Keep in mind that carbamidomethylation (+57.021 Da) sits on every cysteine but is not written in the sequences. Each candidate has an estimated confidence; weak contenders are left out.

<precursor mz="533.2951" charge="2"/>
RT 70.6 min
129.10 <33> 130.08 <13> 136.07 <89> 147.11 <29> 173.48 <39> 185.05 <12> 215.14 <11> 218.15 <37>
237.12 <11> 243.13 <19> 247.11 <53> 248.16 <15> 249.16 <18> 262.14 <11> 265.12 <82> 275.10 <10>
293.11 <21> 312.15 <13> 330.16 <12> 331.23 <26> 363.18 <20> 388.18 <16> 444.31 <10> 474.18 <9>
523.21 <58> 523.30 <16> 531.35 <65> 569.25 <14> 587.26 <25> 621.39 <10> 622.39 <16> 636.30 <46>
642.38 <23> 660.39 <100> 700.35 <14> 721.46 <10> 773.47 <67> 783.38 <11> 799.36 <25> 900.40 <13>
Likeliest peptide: EYLESLLAK
Probability correct: 99%
Competing matches: none in contention
Monoisotopic mass: 1064.5754 Da | Mass error: +0.3 ppm | Share of listed intensity explained: 60% | Bond coverage: 7 of 8 | Measured neutral mass: 1064.576 Da
Fragment annotation: y6 (660.39); immonium Y (136.07); a2 (265.12); y7 (773.47); y5 (531.35); y2 (218.15); y1-H2O (129.10); y1 (147.11); y3 (331.23); y6-H2O (642.38); b2 (293.11); internal-LE (243.13); b3-H2O (388.18); y1-NH3 (130.08); internal-LES-H2O (312.15); internal-LES (330.16); internal-LE-CO (215.14); y4 (444.31); b2-H2O (275.10)
Further peaks fit a co-eluting peptide: DDDKLLTYLCTDK (3+, m/z 533.92): y2 (262.14); y3 (363.18); b4 (474.18); y4 (523.21); b5 (587.26); y5 (636.30); b6 (700.35); y6 (799.36); y7 (900.40)

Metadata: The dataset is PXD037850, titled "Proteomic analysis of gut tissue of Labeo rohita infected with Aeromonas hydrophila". The origin of the sample is Labeo rohita. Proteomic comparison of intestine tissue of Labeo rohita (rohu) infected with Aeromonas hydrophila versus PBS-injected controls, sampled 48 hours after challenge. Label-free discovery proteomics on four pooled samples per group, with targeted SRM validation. Experimental condition: material: intestine tissue; treatment: vehicle (PBS injection); time: 48 hours post infection. Protein digestion was performed with trypsin. Precursors were fragmented using HCD; instrument: Orbitrap Fusion.